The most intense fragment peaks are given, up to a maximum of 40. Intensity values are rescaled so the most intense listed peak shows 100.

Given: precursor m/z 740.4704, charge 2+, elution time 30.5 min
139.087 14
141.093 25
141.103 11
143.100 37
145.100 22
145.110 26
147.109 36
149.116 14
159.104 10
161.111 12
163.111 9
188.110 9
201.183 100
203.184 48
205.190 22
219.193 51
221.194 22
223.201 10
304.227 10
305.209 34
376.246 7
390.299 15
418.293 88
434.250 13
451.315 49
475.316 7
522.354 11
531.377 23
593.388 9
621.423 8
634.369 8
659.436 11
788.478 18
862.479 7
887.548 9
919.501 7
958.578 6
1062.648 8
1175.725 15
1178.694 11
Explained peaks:
305.209	intact tag
390.299	a1
418.293	b1
451.315	y1
522.354	y2
531.377	b2
593.388	y3
659.436	b3
788.478	b4
887.548	b5
958.578	b6
1062.648	y7
Ranking:
- (itraq8)-LIQEVAAK(itraq8), 0.99
Modified residues: an iTRAQ 8-plex tag on the N-terminus and an iTRAQ 8-plex tag on K8
Monoisotopic mass: 1478.9282 Da
Precursor error: -1.3 ppm
Matched intensity: 33%
Backbone bonds with an ion: 7 of 7
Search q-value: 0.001
Protein match: Chaperonin GroEL (groEL2, B0JMZ9)
Position in protein: 72-79
Protein's organism: Microcystis aeruginosa
Neutral mass: 1478.926 Da

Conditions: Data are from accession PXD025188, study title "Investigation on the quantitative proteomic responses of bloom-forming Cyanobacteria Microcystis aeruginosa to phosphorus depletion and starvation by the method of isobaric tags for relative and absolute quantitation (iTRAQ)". Organism: Microcystis aeruginosa. The sample: strain: FACHB-905; material: cells; medium: BG-11 with varied phosphorus; time: 7 days; mixed conditions: phosphorus 5.4 mg/L (2 replicates), 0.054 mg/L (3 replicates), 0 mg/L (3 replicates); fraction: SCX fraction 7. The digest was prepared with trypsin. MS/MS on Q Exactive HF, fragmentation by HCD.